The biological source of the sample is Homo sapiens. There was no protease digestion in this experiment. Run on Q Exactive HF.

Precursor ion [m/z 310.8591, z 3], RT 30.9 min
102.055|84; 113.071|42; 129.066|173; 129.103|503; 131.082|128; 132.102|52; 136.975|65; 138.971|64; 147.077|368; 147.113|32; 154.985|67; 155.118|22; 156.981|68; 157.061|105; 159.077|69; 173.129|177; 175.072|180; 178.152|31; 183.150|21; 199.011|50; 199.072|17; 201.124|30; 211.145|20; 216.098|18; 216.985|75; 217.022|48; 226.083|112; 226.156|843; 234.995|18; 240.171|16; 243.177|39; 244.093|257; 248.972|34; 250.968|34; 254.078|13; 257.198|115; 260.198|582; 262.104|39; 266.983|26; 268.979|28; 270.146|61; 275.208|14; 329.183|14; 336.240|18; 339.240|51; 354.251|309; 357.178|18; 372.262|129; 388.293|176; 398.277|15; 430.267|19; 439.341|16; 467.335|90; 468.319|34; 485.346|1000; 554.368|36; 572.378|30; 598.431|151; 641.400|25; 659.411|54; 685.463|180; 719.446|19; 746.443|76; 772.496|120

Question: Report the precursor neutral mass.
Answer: The neutral mass is 929.555 Da, from (m/z − 1.00728) × 3.

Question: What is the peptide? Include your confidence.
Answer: ASSSLPKKL, probability 0.99

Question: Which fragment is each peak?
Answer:
| m/z | ion |
|---|---|
| 132.102 | y1 +L |
| 260.198 | y2 +K |
| 388.293 | y3 +K |
| 485.346 | y4 +P |
| 243.177 | y4^2 |
| 598.431 | y5 +L |
| 685.463 | y6 +S |
| 772.496 | y7 +S |
| 430.267 | y8^2 +S |
| 159.077 | b2 +AS |
| 467.335 | y4-18 |
| 468.319 | y4-17 |
| 131.082 | a2 |
| 244.093 | int SSS-18 |
| 262.104 | int SSS |
| 339.240 | int LPK |
| 354.251 | int PKK |

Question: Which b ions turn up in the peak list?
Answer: b2.

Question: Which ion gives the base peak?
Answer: You are looking at y4 at m/z 485.346, which corresponds to the last 4 residues (PKKL), charge 1+.

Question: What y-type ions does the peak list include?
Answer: y1, y2, y3, y4, y5, y6, y7 and y8.